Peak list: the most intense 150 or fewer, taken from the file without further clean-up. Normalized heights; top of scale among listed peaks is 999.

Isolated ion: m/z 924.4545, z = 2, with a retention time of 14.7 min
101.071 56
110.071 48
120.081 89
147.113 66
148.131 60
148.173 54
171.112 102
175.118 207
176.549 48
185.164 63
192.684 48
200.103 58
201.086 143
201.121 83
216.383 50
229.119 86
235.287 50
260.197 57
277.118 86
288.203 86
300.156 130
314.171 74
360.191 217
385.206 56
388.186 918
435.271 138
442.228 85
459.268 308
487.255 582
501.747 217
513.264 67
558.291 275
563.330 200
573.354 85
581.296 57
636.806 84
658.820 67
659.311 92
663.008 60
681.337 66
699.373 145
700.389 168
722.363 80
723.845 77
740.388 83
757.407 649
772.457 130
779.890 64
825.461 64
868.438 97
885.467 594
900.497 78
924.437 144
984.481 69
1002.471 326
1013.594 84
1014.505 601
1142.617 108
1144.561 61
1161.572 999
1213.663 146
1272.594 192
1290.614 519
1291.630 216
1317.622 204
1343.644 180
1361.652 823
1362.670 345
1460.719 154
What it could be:
#1 (pyro)-QYIVAEFEQGHQFLR, probability 99%
PTMs: cyclisation to pyroglutamate on the N-terminus | Elemental formula: C86H122N22O24 | Monoisotopic mass: 1846.9002 Da | Bond coverage: 12 of 14 | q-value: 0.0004 | Precursor neutral mass: 1846.894 Da
Peaks accounted for: 175.118 (y1), 288.203 (y2), 435.271 (y3), 563.330 (y4), 700.389 (y5), 757.407 (y6), 885.467 (y7), 1014.505 (y8), 1161.572 (y9), 581.296 (y9²⁺), 1290.614 (y10), 1361.652 (y11), 681.337 (y11²⁺), 1460.719 (y12), 388.186 (b3), 487.255 (b4), 558.291 (b5), 740.388 (y6-NH3), 868.438 (y7-NH3), 1144.561 (y9-NH3), 1272.594 (y10-H2O), 636.806 (y10-H2O²⁺), 1343.644 (y11-H2O), 722.363 (y12-NH3²⁺), 360.191 (a3), 171.112 (int VA), 201.086 (int AE), 277.118 (int EF), 300.156 (int VAE), 101.071 (imm(Q)), 110.071 (imm(H)), 120.081 (imm(F))

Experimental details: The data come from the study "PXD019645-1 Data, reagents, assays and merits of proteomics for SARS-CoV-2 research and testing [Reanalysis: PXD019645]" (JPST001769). Digestion was done with trypsin. The instrument in this experiment was Orbitrap Fusion Lumos.